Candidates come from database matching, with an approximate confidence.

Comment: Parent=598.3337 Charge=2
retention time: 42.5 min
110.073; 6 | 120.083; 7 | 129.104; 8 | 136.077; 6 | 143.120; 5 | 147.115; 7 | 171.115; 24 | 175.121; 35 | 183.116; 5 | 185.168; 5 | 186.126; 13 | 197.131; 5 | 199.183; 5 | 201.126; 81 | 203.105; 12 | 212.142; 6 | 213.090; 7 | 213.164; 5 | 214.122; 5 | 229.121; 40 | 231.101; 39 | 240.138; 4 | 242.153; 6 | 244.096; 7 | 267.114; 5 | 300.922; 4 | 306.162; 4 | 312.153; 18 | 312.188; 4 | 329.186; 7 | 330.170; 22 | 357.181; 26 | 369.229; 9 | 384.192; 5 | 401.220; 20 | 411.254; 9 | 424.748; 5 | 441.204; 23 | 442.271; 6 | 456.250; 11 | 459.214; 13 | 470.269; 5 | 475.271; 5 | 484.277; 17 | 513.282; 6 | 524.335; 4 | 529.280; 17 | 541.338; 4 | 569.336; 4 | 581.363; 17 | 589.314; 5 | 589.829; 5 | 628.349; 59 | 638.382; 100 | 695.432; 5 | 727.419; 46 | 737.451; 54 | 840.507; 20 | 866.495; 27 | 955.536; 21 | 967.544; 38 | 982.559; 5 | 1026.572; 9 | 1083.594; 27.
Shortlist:
1) DITEVGGLVHR - 99%
Modifications: none; Precursor error: +14.3 ppm; Share of listed intensity explained: 59%; Order taken from the database: D1-I2, V9-H10
Matched peaks:
175.121	y1 +R
411.254	y3 +VH
524.335	y4 +L
581.363	y5 +G
638.382	y6 +G
737.451	y7 +V
369.229	y7 2+
866.495	y8 +E
967.544	y9 +T
484.277	y9 2+
229.121	b2 +DI
330.170	b3 +T
459.214	b4 +E
424.748	y8-H2O 2+
475.271	y9-H2O 2+
441.204	b4-H2O
201.126	a2
143.120	int(GL-CO)
171.115	int(GL)
185.168	int(LV-CO)
203.105	int(TE-CO)
213.090	int(TE-H2O)
213.164	int(LV)
214.122	int(VGG)
231.101	int(TE)
110.073	H immonium

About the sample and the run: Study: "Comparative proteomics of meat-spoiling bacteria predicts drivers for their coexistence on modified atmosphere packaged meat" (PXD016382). Sample details: material: bacterial cells; medium: meat simulation medium; time: exponential growth phase. Digestion protease: trypsin. Fragmentation was carried out by HCD, with Q Exactive HF-X as the instrument.